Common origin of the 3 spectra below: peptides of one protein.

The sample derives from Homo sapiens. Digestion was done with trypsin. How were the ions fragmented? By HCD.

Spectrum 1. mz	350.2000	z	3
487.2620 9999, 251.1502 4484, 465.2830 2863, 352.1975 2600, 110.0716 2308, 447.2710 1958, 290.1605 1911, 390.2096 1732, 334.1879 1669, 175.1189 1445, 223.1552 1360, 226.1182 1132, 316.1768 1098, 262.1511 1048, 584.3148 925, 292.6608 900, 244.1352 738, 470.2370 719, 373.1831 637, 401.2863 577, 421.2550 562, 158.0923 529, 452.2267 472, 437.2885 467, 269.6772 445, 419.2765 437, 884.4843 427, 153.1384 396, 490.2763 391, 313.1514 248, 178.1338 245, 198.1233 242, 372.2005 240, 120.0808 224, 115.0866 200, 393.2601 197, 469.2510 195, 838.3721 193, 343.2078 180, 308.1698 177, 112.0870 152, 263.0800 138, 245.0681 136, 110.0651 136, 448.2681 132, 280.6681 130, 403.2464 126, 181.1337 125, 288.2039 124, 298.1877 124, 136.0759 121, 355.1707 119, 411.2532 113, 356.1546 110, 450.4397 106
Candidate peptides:
#1 HLTLPPQSR (0.99)
Peak labels: 110.07 imm H, 112.09 imm R-NH3, 158.09 y1-NH3, 175.12 y1, 198.12 internal PQ-CO, 223.16 a2, 226.12 internal PQ, 244.14 y4^2, 251.15 b2, 262.15 y2, 292.66 y5^2, 313.15 internal PQS, 334.19 b3-H2O, 352.20 b3, 372.20 y3-H2O, 373.18 y3-NH3, 390.21 y3, 437.29 a4, 447.27 b4-H2O, 465.28 b4, 469.25 y4-H2O, 470.24 y4-NH3, 487.26 y4, 584.31 y5

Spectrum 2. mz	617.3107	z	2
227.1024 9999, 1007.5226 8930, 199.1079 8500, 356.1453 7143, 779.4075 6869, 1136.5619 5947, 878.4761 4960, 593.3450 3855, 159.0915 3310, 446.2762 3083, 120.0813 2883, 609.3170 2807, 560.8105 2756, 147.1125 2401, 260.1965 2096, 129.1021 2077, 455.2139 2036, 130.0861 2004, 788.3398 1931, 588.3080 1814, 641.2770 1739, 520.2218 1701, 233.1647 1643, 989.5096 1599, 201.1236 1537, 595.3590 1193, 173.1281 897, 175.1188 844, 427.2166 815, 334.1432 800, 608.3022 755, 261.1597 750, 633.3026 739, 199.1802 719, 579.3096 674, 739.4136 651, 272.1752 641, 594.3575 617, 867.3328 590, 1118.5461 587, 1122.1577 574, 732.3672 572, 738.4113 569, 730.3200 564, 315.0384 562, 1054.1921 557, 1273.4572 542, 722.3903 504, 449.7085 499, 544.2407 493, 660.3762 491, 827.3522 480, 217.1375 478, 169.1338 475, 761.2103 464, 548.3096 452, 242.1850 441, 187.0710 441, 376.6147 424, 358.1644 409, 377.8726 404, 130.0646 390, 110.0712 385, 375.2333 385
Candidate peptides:
#1 PEEVGEFWLK (0.99)
Peak labels: 120.08 imm F, 129.10 y1-H2O, 130.09 y1-NH3, 147.11 y1, 159.09 imm W, 187.07 internal GE, 199.11 a2, 227.10 b2, 242.19 y2-H2O, 260.20 y2, 356.15 b3, 427.22 a4, 446.28 y3, 455.21 b4, 520.22 internal GEFW, 593.35 y4, 608.30 p-H2O^2, 641.28 b6, 722.39 y5, 779.41 y6, 788.34 b7, 878.48 y7, 989.51 y8-H2O, 1007.52 y8, 1118.55 y9-H2O, 1136.56 y9

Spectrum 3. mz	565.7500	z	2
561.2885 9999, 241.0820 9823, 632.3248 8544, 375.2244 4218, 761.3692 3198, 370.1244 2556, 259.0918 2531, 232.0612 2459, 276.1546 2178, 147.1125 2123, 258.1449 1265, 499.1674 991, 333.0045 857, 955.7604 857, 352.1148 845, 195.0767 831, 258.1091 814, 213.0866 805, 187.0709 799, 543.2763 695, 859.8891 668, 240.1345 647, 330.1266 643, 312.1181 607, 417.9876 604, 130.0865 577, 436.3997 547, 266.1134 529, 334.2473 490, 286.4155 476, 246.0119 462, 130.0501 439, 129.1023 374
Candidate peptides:
#1 [Gln->pyro-Glu]-QEEEAGEVEK (0.90)
Peak labels: 129.10 y1-H2O, 130.09 y1-NH3, 147.11 y1, 187.07 internal GE, 213.09 a2, 241.08 b2, 258.11 internal EAG, 258.14 y2-H2O, 259.09 internal EE, 276.15 y2, 352.11 b3-H2O, 370.12 b3, 375.22 y3, 499.17 b4, 543.28 y5-H2O, 561.29 y5, 632.32 y6, 761.37 y7

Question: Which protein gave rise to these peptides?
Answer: Protein FAM221B (FAM221B, A6H8Z2).

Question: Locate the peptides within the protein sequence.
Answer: HLTLPPQSR (105-113), QEEEAGEVEK (172-181), PEEVGEFWLK (307-316).

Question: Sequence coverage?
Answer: 29 of 402 residues (7%).